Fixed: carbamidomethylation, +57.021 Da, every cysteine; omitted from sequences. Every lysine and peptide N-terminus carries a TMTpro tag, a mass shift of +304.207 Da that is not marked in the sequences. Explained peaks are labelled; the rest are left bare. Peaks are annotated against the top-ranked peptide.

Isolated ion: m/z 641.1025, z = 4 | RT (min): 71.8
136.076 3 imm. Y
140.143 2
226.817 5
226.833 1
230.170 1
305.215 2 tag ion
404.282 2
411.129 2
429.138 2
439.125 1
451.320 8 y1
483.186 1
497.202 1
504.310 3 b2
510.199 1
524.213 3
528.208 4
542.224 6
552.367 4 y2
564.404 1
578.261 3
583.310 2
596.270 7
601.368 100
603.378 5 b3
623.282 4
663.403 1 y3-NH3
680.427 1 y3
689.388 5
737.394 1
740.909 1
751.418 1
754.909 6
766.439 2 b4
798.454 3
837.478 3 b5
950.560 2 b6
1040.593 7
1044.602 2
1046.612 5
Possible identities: {"AQVYALNTSDGTVAWQTK": "very likely"}
Calculated mass: 2560.3782 Da; Precursor error: +1.0 ppm; Intensity explained: 16%; Cleavages seen: 8 of 17; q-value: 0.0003

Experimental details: The digestion used trypsin. Source instrument: Orbitrap Fusion Lumos.